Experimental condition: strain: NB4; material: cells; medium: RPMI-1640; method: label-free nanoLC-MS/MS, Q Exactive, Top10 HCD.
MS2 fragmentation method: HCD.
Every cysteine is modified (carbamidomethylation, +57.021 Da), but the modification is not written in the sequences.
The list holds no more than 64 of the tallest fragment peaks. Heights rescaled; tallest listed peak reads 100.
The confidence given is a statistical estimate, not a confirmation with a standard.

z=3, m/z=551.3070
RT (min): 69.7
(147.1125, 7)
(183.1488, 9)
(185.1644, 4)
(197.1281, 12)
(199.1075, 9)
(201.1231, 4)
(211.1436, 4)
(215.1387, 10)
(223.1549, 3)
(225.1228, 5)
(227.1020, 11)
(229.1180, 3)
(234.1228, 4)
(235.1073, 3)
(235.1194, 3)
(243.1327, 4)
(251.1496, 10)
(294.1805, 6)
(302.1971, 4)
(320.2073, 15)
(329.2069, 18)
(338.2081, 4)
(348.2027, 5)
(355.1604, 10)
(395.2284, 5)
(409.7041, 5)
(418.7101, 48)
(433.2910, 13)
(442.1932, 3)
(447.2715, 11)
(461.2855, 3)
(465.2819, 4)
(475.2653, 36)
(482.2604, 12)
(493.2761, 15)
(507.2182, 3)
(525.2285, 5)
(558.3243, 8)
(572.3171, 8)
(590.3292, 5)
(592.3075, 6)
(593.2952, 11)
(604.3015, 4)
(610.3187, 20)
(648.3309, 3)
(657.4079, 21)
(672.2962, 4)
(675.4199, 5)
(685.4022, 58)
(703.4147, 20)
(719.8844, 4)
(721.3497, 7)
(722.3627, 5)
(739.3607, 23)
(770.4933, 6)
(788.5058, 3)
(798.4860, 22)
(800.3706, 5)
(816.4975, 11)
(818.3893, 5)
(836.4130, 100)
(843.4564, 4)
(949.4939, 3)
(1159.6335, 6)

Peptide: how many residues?
Peptide length = 14 residues.

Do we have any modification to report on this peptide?
The answer is no.

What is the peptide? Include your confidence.
ELLHPIIPEQSTFK (0.99)

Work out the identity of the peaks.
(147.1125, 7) [y1]
(183.1488, 9) [int. PI-CO]
(185.1644, 4) [n/a]
(197.1281, 12) [n/a]
(199.1075, 9) [int. PE-CO]
(201.1231, 4) [n/a]
(211.1436, 4) [int. PI]
(215.1387, 10) [a2]
(223.1549, 3) [int. LH-CO]
(225.1228, 5) [b2-H2O]
(227.1020, 11) [int. PE]
(229.1180, 3) [n/a]
(234.1228, 4) [n/a]
(235.1073, 3) [n/a]
(235.1194, 3) [int. HP]
(243.1327, 4) [b2]
(251.1496, 10) [int. LH]
(294.1805, 6) [y2]
(302.1971, 4) [n/a]
(320.2073, 15) [n/a]
(329.2069, 18) [n/a]
(338.2081, 4) [b3-H2O]
(348.2027, 5) [int. LHP]
(355.1604, 10) [int. PEQ]
(395.2284, 5) [y3]
(409.7041, 5) [y7-H2O 2+]
(418.7101, 48) [y7 2+]
(433.2910, 13) [n/a]
(442.1932, 3) [int. PEQS]
(447.2715, 11) [n/a]
(461.2855, 3) [int. LLHP]
(465.2819, 4) [a4]
(475.2653, 36) [b4-H2O]
(482.2604, 12) [y4]
(493.2761, 15) [b4]
(507.2182, 3) [n/a]
(525.2285, 5) [n/a]
(558.3243, 8) [n/a]
(572.3171, 8) [b5-H2O]
(590.3292, 5) [b5]
(592.3075, 6) [y5-H2O]
(593.2952, 11) [y5-NH3]
(604.3015, 4) [n/a]
(610.3187, 20) [y5]
(648.3309, 3) [n/a]
(657.4079, 21) [n/a]
(672.2962, 4) [n/a]
(675.4199, 5) [a6]
(685.4022, 58) [b6-H2O]
(703.4147, 20) [b6]
(719.8844, 4) [n/a]
(721.3497, 7) [y6-H2O]
(722.3627, 5) [n/a]
(739.3607, 23) [y6]
(770.4933, 6) [n/a]
(788.5058, 3) [a7]
(798.4860, 22) [b7-H2O]
(800.3706, 5) [n/a]
(816.4975, 11) [b7]
(818.3893, 5) [n/a]
(836.4130, 100) [y7]
(843.4564, 4) [n/a]
(949.4939, 3) [y8]
(1159.6335, 6) [y10]

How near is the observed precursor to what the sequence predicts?
The expected m/z is 551.3066, making the error +0.6 ppm.